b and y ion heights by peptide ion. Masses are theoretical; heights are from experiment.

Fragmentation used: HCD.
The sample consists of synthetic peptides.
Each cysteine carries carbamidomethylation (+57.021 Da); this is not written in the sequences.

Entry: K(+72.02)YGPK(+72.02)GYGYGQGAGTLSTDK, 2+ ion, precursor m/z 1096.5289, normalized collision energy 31
147.113 (329) "y1+" / 262.140 (234) "y2+" / 363.187 (309) "y3+" / 364.187 (349) "b2+" / 421.208 (673) "b3+" / 450.219 (714) "y4+" / 518.261 (338) "b4+" / 563.304 (308) "y5+"
599.291 (7) "y12++" / 664.351 (131) "y6+" / 718.377 (268) "b5+" / 721.373 (342) "y7+" / 736.346 (6) "b13++" / 775.398 (141) "b6+" / 792.410 (226) "y8+" / 837.902 (90) "y16++"
849.431 (838) "y9+" / 886.429 (890) "y17++" / 914.939 (883) "y18++" / 915.439 (984) "b17++" / 938.462 (256) "b7+" / 965.963 (21) "b18++" / 977.490 (202) "y10+" / 995.483 (55) "b8+"
996.471 (315) "y19++" / 1023.476 (25) "b19++" / 1034.511 (858) "y11+" / 1158.547 (134) "b9+" / 1197.575 (217) "y12+" / 1215.568 (11) "b10+" / 1254.596 (1000) "y13+" / 1343.627 (74) "b11+"
1400.648 (37) "b12+" / 1417.659 (342) "y14+" / 1471.685 (61) "b13+" / 1474.681 (884) "y15+" / 1629.754 (31) "b15+" / 1674.797 (164) "y16+" / 1742.838 (35) "b16+" / 1771.850 (176) "y17+"
1828.871 (323) "y18+" / 1829.870 (231) "b17+" / 1930.918 (33) "b18+"

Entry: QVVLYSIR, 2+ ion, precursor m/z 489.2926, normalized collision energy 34
175.119 (899) "y1+" / 228.134 (260) "b2+" / 288.203 (214) "y2+" / 327.203 (88) "b3+" / 375.235 (283) "y3+" / 425.263 (204) "y7++" / 538.298 (659) "y4+" / 651.382 (666) "y5+"
750.451 (1000) "y6+" / 849.519 (75) "y7+"

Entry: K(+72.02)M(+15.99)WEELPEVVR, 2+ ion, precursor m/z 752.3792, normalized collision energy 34
175.119 (759) "y1+" / 348.159 (267) "b2+" / 373.256 (102) "y3+" / 599.351 (432) "y5+" / 665.323 (148) "b10++" / 712.435 (177) "y6+" / 841.478 (235) "y7+" / 970.520 (326) "y8+"
1156.600 (1000) "y9+" / 1329.640 (143) "b10+"

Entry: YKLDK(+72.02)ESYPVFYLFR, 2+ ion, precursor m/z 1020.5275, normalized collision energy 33
175.119 (227) "y1+" / 292.166 (292) "b2+" / 322.187 (104) "y2+" / 405.250 (236) "b3+" / 435.271 (109) "y3+" / 520.277 (146) "b4+" / 598.335 (104) "y4+" / 720.393 (81) "b5+"
745.403 (149) "y5+" / 844.472 (28) "y6+" / 849.435 (61) "b6+" / 936.467 (60) "b7+" / 938.996 (87) "y14++" / 941.524 (1000) "y7+" / 1099.531 (82) "b8+" / 1104.588 (343) "y8+"
1191.620 (797) "y9+" / 1295.652 (27) "b10+" / 1320.662 (618) "y10+" / 1520.778 (417) "y11+" / 1605.784 (28) "b12+" / 1635.805 (569) "y12+" / 1748.889 (465) "y13+"

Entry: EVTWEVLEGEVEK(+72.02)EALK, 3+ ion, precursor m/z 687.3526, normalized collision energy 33
147.113 (320) "y1+" / 229.118 (295) "b2+" / 260.197 (204) "y2+" / 330.166 (280) "b3+" / 330.700 (25) "y5++" / 331.234 (293) "y3+" / 444.755 (82) "y7++" / 460.277 (319) "y4+"
516.245 (236) "b4+" / 645.288 (259) "b5+" / 660.393 (600) "y5+" / 744.356 (253) "b6+" / 789.435 (1000) "y6+" / 857.440 (148) "b7+" / 888.504 (699) "y7+" / 986.483 (30) "b8+"
1017.546 (130) "y8+" / 1043.504 (26) "b9+" / 1074.568 (592) "y9+" / 1172.547 (38) "b10+" / 1203.610 (313) "y10+" / 1316.694 (110) "y11+" / 1415.763 (25) "y12+"

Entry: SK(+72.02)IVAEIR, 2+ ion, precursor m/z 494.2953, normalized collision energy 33
175.119 (248) "y1+" / 288.155 (543) "b2+" / 288.203 (310) "y2+" / 294.179 (117) "y5++" / 401.239 (116) "b3+" / 417.246 (30) "y3+" / 488.283 (265) "y4+" / 500.308 (9) "b4+"
587.351 (650) "y5+" / 700.435 (1000) "y6+" / 900.551 (10) "y7+"

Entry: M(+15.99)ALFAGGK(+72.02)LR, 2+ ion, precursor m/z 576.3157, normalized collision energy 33
175.119 (99) "y1+" / 219.080 (450) "b2+" / 288.203 (25) "y2+" / 332.164 (486) "b3+" / 410.737 (7) "y7++" / 479.232 (23) "b4+" / 488.319 (15) "y3+" / 545.341 (51) "y4+"
602.362 (445) "y5+" / 673.399 (625) "y6+" / 820.468 (1000) "y7+" / 933.552 (373) "y8+" / 1004.589 (82) "y9+"

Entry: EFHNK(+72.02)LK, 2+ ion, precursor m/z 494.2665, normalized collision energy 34
147.113 (643) "y1+" / 260.197 (252) "y2+" / 356.211 (1000) "y5++" / 414.177 (128) "b3+" / 429.745 (252) "y6++" / 460.313 (210) "y3+" / 574.356 (764) "y4+" / 711.415 (475) "y5+"
728.336 (148) "b5+" / 841.420 (69) "b6+"

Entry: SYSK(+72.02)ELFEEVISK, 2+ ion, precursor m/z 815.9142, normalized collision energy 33
147.113 (637) "y1+" / 234.145 (633) "y2+" / 251.103 (476) "b2+" / 347.229 (416) "y3+" / 426.229 (105) "y7++" / 446.297 (316) "y4+" / 575.340 (242) "y5+" / 704.383 (385) "y6+"
851.451 (870) "y7+" / 964.535 (691) "y8+" / 1093.578 (1000) "y9+" / 1293.694 (184) "y10+" / 1380.726 (369) "y11+"

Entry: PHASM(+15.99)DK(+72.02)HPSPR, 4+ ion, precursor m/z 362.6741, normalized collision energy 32
118.063 (18) "b2++" / 136.589 (15) "y2++" / 175.119 (151) "y1+" / 197.098 (72) "b4++" / 228.632 (1000) "y4++" / 235.119 (537) "b2+" / 265.149 (16) "y6+++" / 270.615 (38) "b5++"
272.172 (237) "y2+" / 297.161 (267) "y5++" / 303.491 (10) "y7+++" / 306.156 (144) "b3+" / 328.129 (9) "b6++" / 331.480 (9) "b8+++" / 359.204 (299) "y3+" / 381.513 (17) "y9+++"
392.842 (39) "b10+++" / 393.188 (286) "b4+" / 397.219 (328) "y6++" / 405.193 (43) "y10+++" / 428.187 (5) "b7++" / 450.879 (134) "y11+++" / 454.733 (530) "y7++" / 456.257 (998) "y4+"
528.251 (98) "y8++" / 545.243 (3) "b9++" / 571.767 (9) "y9++" / 593.315 (113) "y5+" / 793.432 (33) "y6+" / 855.367 (31) "b7+" / 908.458 (14) "y7+"

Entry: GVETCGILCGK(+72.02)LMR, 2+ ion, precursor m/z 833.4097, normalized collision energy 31
157.097 (1000) "b2+" / 175.119 (614) "y1+" / 286.140 (316) "b3+" / 306.159 (254) "y2+" / 387.187 (198) "b4+" / 419.243 (236) "y3+" / 604.240 (49) "b6+" / 619.360 (90) "y4+"
624.292 (33) "b11++" / 676.381 (469) "y5+" / 746.354 (99) "b13++" / 830.408 (52) "b8+" / 949.496 (6) "y7+" / 990.438 (11) "b9+" / 1119.601 (325) "y9+" / 1279.632 (14) "y10+"

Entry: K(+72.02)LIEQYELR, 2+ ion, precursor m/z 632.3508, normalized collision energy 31
175.119 (1000) "y1+" / 288.203 (238) "y2+" / 314.207 (113) "b2+" / 417.246 (13) "y3+" / 427.292 (98) "b3+" / 532.293 (60) "y8++" / 580.309 (69) "y4+" / 684.393 (6) "b5+"
708.367 (258) "y5+" / 837.410 (240) "y6+" / 950.494 (511) "y7+" / 1063.578 (133) "y8+"

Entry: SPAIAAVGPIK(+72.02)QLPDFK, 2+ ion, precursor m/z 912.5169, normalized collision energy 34
147.113 (81) "y1+" / 185.092 (302) "b2+" / 256.129 (1000) "b3+" / 294.181 (263) "y2+" / 369.213 (231) "b4+" / 409.208 (27) "y3+" / 440.250 (303) "b5+" / 506.261 (568) "y4+"
511.287 (345) "b6+" / 539.319 (149) "b11++" / 579.332 (21) "y9++" / 607.843 (22) "y10++" / 610.356 (90) "b7+" / 619.345 (186) "y5+" / 667.377 (40) "b8+" / 747.404 (100) "y6+"
947.520 (137) "y7+" / 1060.604 (18) "y8+" / 1157.656 (222) "y9+" / 1214.678 (552) "y10+" / 1313.746 (174) "y11+" / 1384.783 (156) "y12+" / 1455.821 (177) "y13+" / 1568.905 (26) "y14+"
1639.942 (15) "y15+"